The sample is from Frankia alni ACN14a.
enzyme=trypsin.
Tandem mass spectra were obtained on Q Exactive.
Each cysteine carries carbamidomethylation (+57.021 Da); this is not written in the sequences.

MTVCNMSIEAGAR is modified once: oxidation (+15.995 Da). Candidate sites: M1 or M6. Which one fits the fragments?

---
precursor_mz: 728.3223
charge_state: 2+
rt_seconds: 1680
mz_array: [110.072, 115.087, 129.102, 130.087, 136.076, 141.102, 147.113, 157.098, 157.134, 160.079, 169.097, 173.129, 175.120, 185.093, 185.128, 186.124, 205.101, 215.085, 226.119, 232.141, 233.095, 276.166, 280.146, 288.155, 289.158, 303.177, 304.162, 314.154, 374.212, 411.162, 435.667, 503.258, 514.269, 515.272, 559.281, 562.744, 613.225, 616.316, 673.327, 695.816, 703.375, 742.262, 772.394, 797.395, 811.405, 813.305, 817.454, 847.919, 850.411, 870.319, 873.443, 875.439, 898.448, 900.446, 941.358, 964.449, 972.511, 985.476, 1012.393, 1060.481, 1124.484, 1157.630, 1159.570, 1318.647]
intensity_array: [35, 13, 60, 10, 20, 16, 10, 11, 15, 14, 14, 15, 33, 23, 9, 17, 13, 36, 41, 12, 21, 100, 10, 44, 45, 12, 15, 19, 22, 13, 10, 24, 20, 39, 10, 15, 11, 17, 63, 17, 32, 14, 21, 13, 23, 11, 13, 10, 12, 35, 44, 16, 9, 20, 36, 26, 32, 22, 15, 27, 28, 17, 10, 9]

Position of the modification: M6. Written out: MTVCNM[+15.9949]SIEAGAR. Fits M6, not M1: b2 at 233.095, y9 at 964.449 and y10 at 1124.484.

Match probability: 0.99
Ions assigned: 175.120 y1; 205.101 a2; 215.085 b2-H2O; 233.095 b2; 303.177 y3; 314.154 b3-H2O; 374.212 y4; 503.258 y5; 562.744 y10(2+); 703.375 y7; 850.411 y8; 964.449 y9; 1060.481 y10-CH4SO; 1124.484 y10